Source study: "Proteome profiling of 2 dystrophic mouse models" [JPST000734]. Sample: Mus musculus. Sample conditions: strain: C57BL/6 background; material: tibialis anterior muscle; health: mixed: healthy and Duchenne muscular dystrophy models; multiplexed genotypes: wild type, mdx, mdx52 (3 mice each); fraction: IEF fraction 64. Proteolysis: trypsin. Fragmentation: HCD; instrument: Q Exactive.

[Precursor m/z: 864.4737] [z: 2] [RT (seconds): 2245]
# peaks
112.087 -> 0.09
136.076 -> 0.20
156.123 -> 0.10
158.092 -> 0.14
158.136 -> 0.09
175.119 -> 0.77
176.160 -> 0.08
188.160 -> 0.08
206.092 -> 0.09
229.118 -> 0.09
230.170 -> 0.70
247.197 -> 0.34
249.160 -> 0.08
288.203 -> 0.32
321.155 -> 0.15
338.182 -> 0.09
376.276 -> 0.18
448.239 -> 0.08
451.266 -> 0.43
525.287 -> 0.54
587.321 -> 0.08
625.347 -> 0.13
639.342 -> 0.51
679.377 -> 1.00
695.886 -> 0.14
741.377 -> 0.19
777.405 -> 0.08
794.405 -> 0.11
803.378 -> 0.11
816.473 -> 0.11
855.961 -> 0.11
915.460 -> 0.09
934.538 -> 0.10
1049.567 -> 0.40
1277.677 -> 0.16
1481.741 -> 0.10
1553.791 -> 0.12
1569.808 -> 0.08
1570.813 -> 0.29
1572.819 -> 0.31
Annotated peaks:
- y(1), 175.119
- y(2), 338.182
- y(3), 451.266
- y(5), 679.377
- y(6), 794.405
- b(1), 448.239
- b(3), 934.538
- b(4), 1049.567
- b(4)^2+, 525.287
- b(6), 1277.677
- b(6)^2+, 639.342
- b(7)^2+, 695.886
- y(1)-17, 158.092
- y(2)-17, 321.155
- prec-17^2+, 855.961
- int. VE, 229.118
- R-17 immonium, 112.087
- Y immonium, 136.076
- intact tag, 230.170
Shortlist: {"[+229.1629]-W[+31.9898]K[+229.1629]EDVELYR": "90%"}
Formula: C73[13C]8H124N16[15N]2O23; Calculated mass: 1726.9296 Da; Precursor error: +1.9 ppm; Intensity explained: 66%; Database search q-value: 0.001; Protein's organism: Mus musculus; Observed mass: 1726.933 Da; Stretches of unproven order: K2-E3, V5-E6